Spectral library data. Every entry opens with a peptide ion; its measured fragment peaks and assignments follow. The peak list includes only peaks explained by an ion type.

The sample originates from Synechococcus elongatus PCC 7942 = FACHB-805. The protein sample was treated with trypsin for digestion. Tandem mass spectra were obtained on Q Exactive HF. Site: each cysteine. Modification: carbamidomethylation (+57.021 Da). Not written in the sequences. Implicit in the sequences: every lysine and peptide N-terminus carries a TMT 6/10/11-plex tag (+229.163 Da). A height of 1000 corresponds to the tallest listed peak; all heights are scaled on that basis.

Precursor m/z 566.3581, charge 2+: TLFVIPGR
112.087, 168 imm(R-17)
120.081, 429 imm(F)
155.082, 148 internal PG
157.109, 57 y1-18
158.093, 268 y1-17
175.119, 965 y1
215.114, 196 y2-17
230.170, 885 whole tag
232.141, 70 y2
247.144, 49 internal FV
261.160, 129 internal LF
303.223, 263 a1
312.167, 803 y3-17
329.193, 624 y3
331.218, 488 b1
360.228, 119 internal LFV
416.307, 87 a2
425.250, 67 y4-17
442.278, 152 y4
444.302, 410 b2
541.346, 140 y5
557.354, 57 p-18^2
563.376, 131 a3
591.370, 1000 b3
662.444, 139 a4
688.414, 250 y6
690.439, 938 b4
775.528, 52 a5
801.498, 245 y7
803.523, 288 b5
How sure: high

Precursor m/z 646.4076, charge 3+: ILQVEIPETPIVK
171.113, 58 internal TP-28
183.149, 317 internal IP-28
199.108, 296 internal TP
211.144, 153 internal IP
227.103, 530 internal PE
230.170, 444 whole tag
242.150, 53 internal LQ
310.139, 85 internal PET-18
315.259, 129 a1
328.150, 233 internal PET
343.256, 219 b1
376.276, 613 y1
384.763, 54 y5-18^2
456.339, 292 b2
475.344, 747 y2
556.402, 70 a3
584.397, 665 b3
588.428, 205 y3
655.470, 66 a4
683.466, 413 b4
685.481, 740 y4
784.513, 146 a5
786.528, 97 y5
812.508, 1000 b5
925.592, 197 b6
1012.624, 120 y7
How sure: high